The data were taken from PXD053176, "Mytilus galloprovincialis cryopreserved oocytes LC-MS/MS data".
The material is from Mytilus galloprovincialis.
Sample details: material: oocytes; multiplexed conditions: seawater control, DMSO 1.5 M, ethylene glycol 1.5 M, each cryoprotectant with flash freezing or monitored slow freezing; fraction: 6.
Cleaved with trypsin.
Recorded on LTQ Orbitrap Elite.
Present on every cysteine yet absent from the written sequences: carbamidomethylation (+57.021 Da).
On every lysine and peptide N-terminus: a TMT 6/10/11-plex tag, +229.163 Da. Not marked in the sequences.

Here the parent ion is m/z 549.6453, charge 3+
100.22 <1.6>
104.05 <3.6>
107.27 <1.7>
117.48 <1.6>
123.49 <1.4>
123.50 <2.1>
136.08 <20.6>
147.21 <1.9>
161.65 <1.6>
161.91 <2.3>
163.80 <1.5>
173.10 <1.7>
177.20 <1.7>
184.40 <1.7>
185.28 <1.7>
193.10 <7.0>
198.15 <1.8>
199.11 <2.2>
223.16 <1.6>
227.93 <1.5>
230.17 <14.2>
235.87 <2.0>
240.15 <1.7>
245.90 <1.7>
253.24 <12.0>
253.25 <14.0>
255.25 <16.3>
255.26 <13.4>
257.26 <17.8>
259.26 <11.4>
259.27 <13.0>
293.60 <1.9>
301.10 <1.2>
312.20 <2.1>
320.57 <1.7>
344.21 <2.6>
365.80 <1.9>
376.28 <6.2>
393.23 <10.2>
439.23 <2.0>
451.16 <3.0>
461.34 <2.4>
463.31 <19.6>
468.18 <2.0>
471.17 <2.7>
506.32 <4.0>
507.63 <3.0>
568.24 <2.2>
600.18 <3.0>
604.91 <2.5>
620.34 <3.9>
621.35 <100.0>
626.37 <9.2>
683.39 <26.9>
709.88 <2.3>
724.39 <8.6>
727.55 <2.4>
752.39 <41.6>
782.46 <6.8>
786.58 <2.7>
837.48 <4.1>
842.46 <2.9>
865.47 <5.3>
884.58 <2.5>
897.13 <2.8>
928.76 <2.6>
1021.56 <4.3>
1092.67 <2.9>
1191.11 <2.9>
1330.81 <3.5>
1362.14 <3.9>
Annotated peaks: 376.28: y1 +K; 463.31: y2 +S; 626.37: y3 +Y; 683.39: y4 +G; 782.46: y5 +V; 393.23: b1 +Y; 506.32: b2 +L; 621.35: b3 +D; 752.39: b4 +M; 865.47: b5 +I; 1021.56: b7 +VG; 223.16: y2-H2O(2+); 724.39: a4; 837.48: a5; 104.05: immonium M; 136.08: immonium Y; 230.17: cleaved tag
Likeliest peptide: YLDMIVGYSK
Chance of being right: 99%
Other possibilities: none close
Precursor mass error: -0.9 ppm
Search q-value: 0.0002
Protein: Vitellogenin (MGAL_10B083961, A0A8B6F3S5)
Location: 358-367
Neutral mass: 1645.914 Da
Order taken from the database: none